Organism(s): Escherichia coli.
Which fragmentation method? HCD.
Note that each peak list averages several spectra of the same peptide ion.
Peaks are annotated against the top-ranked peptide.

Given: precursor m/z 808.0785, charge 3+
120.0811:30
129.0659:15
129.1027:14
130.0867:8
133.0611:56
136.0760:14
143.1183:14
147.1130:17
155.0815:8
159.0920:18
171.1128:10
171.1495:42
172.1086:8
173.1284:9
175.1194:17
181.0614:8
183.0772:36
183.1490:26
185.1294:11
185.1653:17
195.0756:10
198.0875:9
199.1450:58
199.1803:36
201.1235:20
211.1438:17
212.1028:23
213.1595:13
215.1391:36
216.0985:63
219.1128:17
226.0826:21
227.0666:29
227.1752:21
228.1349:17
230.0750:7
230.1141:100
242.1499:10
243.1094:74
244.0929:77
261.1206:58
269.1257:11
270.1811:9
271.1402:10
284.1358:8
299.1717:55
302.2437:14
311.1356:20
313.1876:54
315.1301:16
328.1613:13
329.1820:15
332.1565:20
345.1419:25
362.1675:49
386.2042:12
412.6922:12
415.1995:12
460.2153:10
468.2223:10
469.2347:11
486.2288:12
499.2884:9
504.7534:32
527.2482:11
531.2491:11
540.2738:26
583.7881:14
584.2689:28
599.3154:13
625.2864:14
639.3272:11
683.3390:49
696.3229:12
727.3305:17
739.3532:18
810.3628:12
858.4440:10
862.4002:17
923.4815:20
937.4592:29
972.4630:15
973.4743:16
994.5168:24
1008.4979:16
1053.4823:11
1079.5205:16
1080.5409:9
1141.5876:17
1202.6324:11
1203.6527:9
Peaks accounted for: 133.06 [y1+ +N] | 261.12 [y2+ +Q] | 332.16 [y3+ +A] | 460.22 [y4+ +Q] | 531.25 [y5+ +A] | 199.15 [b2+ +VV] | 313.19 [b3+ +N] | 727.33 [b7+] | 937.46 [b9+ +PI] | 1008.50 [b10+ +A] | 1079.52 [b11+ +A] | 243.11 [y2-H2O+] | 244.09 [y2-NH3+] | 315.13 [y3-NH3+] | 171.15 [a2+] | 212.10 [internal AAS-H2O] | 230.11 [internal AAS] | 270.18 [internal AVV] | 271.14 [internal AQA] | 299.17 [internal QAV] | 328.16 [internal QAQ] | 329.18 [internal LSQ] | 386.20 [internal SQAV] | 415.20 [internal SQAQ] | 625.29 [internal PSDDPI] | 1080.54 [b11+ isotope]
First choice: VVNPSDDPIAASQAVVLSQAQAQN [0.90]
Modified residues: none
Formula: C102H168N30O38
Order not shown by the fragments: P4-D7, P8-I9, S12-Q19